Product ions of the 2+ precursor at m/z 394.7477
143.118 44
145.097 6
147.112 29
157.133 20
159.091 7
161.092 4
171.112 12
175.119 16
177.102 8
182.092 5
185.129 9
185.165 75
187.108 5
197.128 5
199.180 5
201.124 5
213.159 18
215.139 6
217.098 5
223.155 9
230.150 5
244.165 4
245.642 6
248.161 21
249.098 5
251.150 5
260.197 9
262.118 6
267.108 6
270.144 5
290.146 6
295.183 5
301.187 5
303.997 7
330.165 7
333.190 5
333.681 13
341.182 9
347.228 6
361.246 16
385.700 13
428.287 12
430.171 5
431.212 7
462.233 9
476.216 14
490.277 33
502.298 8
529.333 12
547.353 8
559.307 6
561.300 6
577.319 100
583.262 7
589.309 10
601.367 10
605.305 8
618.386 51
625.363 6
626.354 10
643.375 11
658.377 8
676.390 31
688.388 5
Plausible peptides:
1. AVASLSIK [0.98]
Molecular formula: C35H65N9O11; Calculated monoisotopic mass: 787.4804 Da; Precursor error: +0.6 ppm; Explained intensity: 20%; Source protein: Nucleoprotein TPR (TPR, A0AAA9T4R9); Position in protein: 526-533; Neutral mass: 787.481 Da
Fragment matches:
- 143.118: a2
- 147.112: y1
- 171.112: b2
- 260.197: y2
- 347.228: y3
- 529.333: y5-H2O
- 618.386: y6

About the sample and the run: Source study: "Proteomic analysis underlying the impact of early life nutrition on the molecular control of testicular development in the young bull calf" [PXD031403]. Origin (species): Bos taurus. Sample details: material: testes parenchyma. Digestion of the proteins employed trypsin. Acquisition: HCD on Q Exactive.